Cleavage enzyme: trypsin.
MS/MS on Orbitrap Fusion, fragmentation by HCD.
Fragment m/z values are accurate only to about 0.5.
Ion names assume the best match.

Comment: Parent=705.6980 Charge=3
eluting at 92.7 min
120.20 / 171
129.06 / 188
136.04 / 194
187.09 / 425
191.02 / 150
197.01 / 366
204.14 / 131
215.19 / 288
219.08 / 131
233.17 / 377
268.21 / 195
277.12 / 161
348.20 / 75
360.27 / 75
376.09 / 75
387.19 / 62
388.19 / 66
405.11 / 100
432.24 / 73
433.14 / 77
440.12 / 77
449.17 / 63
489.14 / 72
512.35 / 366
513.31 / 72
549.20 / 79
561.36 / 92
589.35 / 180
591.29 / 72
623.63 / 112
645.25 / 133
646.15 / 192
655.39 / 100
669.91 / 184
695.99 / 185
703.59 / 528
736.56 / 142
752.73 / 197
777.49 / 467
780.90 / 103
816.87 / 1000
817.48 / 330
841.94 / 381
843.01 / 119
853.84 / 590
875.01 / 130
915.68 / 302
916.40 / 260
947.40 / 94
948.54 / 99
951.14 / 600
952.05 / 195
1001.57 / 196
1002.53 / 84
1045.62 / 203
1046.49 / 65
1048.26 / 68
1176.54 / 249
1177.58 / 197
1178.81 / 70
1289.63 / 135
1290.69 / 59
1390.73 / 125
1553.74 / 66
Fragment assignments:
y2: 204.14
y5: 589.35
y8: 916.40
y9: 1045.62
y10: 1176.54
y11: 1289.63
y11^2: 645.25
y12: 1390.73
y12^2: 695.99
y13: 1553.74
y13^2: 777.49
y15^2: 915.68
y16^2: 951.14
y17^2: 1001.57
b2: 215.19
y1-H2O: 129.06
b2-H2O: 197.01
b3-H2O: 268.21
b10-H2O^2: 591.29
b16-H2O^2: 947.40
a2: 187.09
y14^2 or b14^2: 841.94
immonium F: 120.20
immonium Y: 136.04
y9+i: 1046.49
y10+i: 1177.58
y11+i: 1290.69
Peptide call: LTAFEYTIMETLIRNN(+0.98)GK
Estimated probability: 0.80
Not ruled out: LTAFEYTIMETLIRN(+0.98)NGK (prob. 0.10)
Same sequence; the site is what is uncertain.
Precursor neutral mass: 2114.072 Da